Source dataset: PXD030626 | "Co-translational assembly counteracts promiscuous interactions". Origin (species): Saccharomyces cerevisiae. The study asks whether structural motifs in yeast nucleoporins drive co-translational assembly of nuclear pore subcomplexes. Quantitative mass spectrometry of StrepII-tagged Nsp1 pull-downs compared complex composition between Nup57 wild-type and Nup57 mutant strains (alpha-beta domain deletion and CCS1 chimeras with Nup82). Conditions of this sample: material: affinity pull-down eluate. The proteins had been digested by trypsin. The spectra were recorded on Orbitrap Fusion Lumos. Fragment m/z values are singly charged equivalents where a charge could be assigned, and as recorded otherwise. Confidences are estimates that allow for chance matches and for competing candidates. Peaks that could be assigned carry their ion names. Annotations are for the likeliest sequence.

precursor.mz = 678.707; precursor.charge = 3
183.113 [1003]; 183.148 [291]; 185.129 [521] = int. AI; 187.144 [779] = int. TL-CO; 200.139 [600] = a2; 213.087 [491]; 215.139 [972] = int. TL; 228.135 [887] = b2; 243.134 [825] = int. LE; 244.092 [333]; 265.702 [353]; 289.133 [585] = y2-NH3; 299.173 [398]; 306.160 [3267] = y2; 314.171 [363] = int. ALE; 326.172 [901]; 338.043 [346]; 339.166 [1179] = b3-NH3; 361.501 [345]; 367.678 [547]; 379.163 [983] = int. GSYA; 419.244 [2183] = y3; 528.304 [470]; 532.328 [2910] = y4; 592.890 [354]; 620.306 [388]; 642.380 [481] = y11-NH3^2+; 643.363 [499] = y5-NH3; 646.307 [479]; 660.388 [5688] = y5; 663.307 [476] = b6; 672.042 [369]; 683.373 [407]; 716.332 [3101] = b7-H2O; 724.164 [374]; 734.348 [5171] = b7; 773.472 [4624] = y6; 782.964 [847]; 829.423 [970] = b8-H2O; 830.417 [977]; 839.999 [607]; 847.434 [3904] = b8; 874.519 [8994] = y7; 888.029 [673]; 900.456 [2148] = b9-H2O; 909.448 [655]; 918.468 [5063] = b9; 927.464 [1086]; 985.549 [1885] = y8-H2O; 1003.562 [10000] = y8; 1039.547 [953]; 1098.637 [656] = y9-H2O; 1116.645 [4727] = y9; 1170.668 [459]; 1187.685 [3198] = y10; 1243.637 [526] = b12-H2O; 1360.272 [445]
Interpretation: QVQGSYAIALETLQLLMR
Probability correct: 99%
Mods: none
Calculated monoisotopic mass: 2033.0979 Da
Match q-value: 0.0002
Taxon: Saccharomyces cerevisiae
Measured neutral mass: 2033.099 Da